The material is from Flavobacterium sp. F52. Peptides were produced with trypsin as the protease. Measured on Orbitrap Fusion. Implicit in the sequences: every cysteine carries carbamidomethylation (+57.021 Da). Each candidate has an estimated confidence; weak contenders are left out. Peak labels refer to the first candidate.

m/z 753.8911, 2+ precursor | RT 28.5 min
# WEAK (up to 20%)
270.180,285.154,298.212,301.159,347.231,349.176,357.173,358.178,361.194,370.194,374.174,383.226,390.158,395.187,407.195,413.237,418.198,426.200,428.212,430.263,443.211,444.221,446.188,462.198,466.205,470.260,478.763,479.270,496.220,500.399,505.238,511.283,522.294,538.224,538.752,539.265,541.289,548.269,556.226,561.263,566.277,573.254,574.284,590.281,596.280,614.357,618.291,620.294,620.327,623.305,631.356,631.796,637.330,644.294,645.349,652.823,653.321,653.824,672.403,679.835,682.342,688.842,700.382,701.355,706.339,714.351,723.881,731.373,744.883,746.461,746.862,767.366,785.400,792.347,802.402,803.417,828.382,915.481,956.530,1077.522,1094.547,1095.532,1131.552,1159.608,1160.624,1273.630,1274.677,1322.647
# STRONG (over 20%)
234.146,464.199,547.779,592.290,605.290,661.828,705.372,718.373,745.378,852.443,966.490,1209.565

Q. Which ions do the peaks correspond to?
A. 234.15 y2, 298.21 b3, 349.18 y3, 357.17 internal-LDQ, 413.24 b4, 446.19 y4-H2O, 464.20 y4, 470.26 internal-LLDQ, 522.29 b9²⁺, 539.27 y9-NH3²⁺, 541.29 b5, 547.78 y9²⁺, 574.28 y5-H2O, 592.29 y5, 596.28 y10-H2O²⁺, 605.29 y10²⁺, 637.33 b11²⁺, 652.82 y11-H2O²⁺, 653.32 y11-NH3²⁺, 661.83 y11²⁺, 705.37 y6, 718.37 y12²⁺, 744.88 precursor-H2O²⁺, 745.38 precursor-NH3²⁺, 802.40 b7, 852.44 y7, 915.48 b8, 966.49 y8, 1077.52 y9-NH3, 1094.55 y9, 1209.57 y10, 1273.63 b11, 1322.65 y11

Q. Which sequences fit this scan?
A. ALLDQNFIKDDSK (confidence 99%)

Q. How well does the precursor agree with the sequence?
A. The theoretical value, m/z 753.8936, yields a relative error of -3.3 ppm.

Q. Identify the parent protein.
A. Elongation factor Ts (tsf, A0A444VU99, Flavobacterium anhuiense), residues 304 to 316.

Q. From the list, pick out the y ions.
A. y2, y3, y4, y5, y6, y7, y8, y9, y10, y11 and y12.

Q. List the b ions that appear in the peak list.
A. b3, b4, b5, b7, b8, b9 and b11.